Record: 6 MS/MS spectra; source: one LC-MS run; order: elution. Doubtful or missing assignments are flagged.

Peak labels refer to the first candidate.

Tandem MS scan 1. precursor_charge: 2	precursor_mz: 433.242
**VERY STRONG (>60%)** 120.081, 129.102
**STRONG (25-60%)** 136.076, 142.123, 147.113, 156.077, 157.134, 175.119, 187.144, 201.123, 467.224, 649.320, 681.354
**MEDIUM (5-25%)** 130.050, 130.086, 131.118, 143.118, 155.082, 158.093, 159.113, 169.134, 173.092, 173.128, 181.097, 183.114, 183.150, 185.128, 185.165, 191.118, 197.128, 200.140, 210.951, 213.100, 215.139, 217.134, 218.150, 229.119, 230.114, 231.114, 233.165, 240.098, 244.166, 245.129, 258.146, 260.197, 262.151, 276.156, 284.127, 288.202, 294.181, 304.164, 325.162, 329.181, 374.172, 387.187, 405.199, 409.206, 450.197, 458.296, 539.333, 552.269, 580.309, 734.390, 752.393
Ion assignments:
y1 +R: 175.119
y2 +E: 304.164
y3 +Y: 467.224
y4 +I: 580.309
y5 +T: 681.354
y6 +A: 752.393
b2 +LA: 185.128
y1-NH3: 158.093
y3-NH3: 450.197
a2: 157.134
Imm-Y: 136.076
Rank 1: LATIYER
Estimated probability: 99%
Competing matches: nothing close
Mods: none
Formula: C39H64N10O12

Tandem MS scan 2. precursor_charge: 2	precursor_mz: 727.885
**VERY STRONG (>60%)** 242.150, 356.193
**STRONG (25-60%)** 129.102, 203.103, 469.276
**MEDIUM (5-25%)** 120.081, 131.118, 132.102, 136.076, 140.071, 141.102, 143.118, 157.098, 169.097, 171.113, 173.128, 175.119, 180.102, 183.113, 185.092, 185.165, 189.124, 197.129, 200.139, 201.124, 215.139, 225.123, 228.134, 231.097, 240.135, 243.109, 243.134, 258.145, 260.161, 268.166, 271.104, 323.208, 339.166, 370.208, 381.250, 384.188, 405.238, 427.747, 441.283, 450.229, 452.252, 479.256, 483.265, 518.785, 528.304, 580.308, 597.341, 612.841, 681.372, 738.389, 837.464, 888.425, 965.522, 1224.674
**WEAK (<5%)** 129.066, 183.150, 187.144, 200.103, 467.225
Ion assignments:
y1 +L: 132.102
y2 +G: 189.124
y3 +A: 260.161
y13: 1224.674
y13++: 612.841
b2 +TE: 231.097
y2-H2O: 171.113
y3-H2O: 242.150
y4-H2O: 370.208
a2: 203.103
Imm-F: 120.081
Rank 1: TEPPKGPGFGVQAGL
Estimated probability: 70%
Competing matches: nothing close

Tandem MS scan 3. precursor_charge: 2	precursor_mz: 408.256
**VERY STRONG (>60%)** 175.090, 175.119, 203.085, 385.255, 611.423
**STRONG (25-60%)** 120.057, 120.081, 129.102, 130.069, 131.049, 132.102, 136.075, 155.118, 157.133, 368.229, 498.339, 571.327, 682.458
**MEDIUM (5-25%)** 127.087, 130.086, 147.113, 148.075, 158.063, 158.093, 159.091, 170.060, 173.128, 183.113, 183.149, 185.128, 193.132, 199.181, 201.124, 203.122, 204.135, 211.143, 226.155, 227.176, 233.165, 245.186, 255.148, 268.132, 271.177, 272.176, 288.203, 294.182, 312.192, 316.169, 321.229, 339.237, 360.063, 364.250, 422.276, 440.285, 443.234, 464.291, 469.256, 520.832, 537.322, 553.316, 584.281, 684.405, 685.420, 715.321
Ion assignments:
y1 +L: 132.102
y2 +L: 245.186
b2 +KP: 226.155
b3 +I: 339.237
b4 +T: 440.285
b5 +M: 571.327
b6 +L: 684.405
y2-H2O: 227.176
b3-H2O: 321.229
b4-H2O: 422.276
b5-H2O: 553.316
Rank 1: KPITMLL
Estimated probability: 75%
Competing matches: nothing close

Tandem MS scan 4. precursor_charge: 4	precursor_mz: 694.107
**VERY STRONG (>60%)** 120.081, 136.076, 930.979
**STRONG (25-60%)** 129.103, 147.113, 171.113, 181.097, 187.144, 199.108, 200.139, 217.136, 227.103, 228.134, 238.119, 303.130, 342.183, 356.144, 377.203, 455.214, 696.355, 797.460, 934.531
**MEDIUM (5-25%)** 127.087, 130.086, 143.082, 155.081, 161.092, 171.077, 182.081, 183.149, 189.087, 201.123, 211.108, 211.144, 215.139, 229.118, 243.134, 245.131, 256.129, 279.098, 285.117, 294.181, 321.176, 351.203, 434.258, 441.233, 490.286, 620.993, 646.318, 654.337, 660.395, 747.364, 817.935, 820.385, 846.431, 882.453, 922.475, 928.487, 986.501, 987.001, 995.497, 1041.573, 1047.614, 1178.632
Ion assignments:
y1 +K: 147.113
y3 +TE: 377.203
y4 +L: 490.286
y6 +GI: 660.395
y7 +H: 797.460
y8 +M: 928.487
y9 +L: 1041.573
y10 +H: 1178.632
y11++ +E: 654.337
y14++ +EVV: 817.935
y15++ +E: 882.453
y16++ +P: 930.979
y16+++: 620.993
y17++ +E: 995.497
b2 +ST: 189.087
b3 +N: 303.130
y1-H2O: 129.103
y1-NH3: 130.086
y16-NH3++: 922.475
y17-H2O++: 986.501
b2-H2O: 171.077
b3-H2O: 285.117
a2: 161.092
int. GPT-H2O: 238.119
int. GPT: 256.129
int. EPE: 356.144
int. PTLE: 441.233
int. PEEV: 455.214
y17-H2O++ isotope: 987.001
Rank 1: STNLGPTLEPEEVVEHLMHGILTEK
Estimated probability: 99%
Competing matches: nothing close
Mods: none
Formula: C121H197N31O41S
Organism: Mus musculus

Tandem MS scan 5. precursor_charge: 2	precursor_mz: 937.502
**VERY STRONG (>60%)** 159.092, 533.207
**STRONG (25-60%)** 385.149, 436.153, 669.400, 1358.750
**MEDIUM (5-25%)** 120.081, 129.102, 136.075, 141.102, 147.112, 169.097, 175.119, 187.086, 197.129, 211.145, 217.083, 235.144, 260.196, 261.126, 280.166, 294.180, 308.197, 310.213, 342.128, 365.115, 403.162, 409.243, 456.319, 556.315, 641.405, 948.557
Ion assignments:
y1 +K: 147.112
y2 +L: 260.196
y4 +PV: 456.319
y12: 1358.750
b2 +ES: 217.083
b3 +W: 403.162
y1-H2O: 129.102
b3-H2O: 385.149
int. PVL: 310.213
int. PED: 342.128
Imm-F: 120.081
Imm-W: 159.092
Rank 1: ESWIPEDLLTFSPVLK
Estimated probability: 90%
Competing matches: nothing close
Mods: none
Formula: C89H136N18O26
Organism: Mus musculus

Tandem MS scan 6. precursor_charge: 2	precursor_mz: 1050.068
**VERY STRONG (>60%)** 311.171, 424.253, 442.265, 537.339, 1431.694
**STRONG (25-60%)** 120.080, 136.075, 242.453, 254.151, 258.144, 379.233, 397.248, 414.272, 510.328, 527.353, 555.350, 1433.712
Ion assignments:
y12: 1431.694
b3 +GLS: 258.144
b5 +AL: 442.265
b6 +L: 555.350
b4-H2O: 311.171
b5-H2O: 424.253
b6-H2O: 537.339
a5: 414.272
a6: 527.353
Imm-F: 120.080
Imm-Y: 136.075
Rank 1: GLSALLLPGNFESYLMFVK
Estimated probability: 60%
Competing matches: nothing close

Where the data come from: The sample analysed here came from Mus musculus. Recorded for this sample: material: kidney mitochondrial membranes; genotype: wild type; health: healthy; time: age 4-5 weeks. Proteins were digested with trypsin. Acquisition: HCD on Q Exactive HF.